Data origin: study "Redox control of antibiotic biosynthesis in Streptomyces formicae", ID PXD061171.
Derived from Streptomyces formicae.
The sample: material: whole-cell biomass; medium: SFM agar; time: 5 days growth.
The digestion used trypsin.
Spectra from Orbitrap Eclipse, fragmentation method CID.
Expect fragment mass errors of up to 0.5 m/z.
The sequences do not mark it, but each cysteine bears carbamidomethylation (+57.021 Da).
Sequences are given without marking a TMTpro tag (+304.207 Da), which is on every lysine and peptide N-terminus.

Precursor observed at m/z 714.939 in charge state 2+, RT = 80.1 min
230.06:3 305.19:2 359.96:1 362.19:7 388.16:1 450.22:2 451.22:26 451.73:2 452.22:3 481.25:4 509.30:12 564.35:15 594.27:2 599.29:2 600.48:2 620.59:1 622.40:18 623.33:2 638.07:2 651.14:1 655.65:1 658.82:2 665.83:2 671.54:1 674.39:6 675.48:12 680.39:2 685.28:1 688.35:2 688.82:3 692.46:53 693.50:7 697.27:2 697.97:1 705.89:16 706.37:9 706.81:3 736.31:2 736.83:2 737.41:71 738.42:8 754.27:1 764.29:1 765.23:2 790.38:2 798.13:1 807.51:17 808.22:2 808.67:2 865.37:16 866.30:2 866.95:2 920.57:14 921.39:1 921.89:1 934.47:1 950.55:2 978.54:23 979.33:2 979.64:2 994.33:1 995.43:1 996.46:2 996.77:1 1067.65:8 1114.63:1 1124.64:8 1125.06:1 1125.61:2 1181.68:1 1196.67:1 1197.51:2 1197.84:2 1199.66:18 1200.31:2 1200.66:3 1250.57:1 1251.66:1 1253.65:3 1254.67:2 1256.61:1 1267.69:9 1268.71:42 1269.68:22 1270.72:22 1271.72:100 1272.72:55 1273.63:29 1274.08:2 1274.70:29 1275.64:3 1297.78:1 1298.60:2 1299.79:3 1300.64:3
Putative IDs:
* GFLDQLK: near certain
Mods: only the fixed ones
Molecular formula: C54[13C]14H111N11[15N]4O17
Monoisotopic mass: 1427.8633 Da
Intensity explained: 43%
Bonds covered: 6 of 6
Taxon: Streptomyces formicae
Neutral mass: 1427.863 Da
Order not fixed by the main ion series: none
Peak labels:
* 451.22 = y1
* 564.35 = y2
* 692.46 = y3
* 807.51 = y4
* 920.57 = y5
* 1067.65 = y6
* 362.19 = b1
* 509.30 = b2
* 622.40 = b3
* 737.41 = b4
* 865.37 = b5
* 978.54 = b6
* 674.39 = y3-18
* 675.48 = y3-17
* 481.25 = a2
* 705.89 = precursor-18^2
* 623.33 = b3 13C
* 693.50 = y3 13C
* 738.42 = b4 13C
* 866.30 = b5 13C
* 921.39 = y5 13C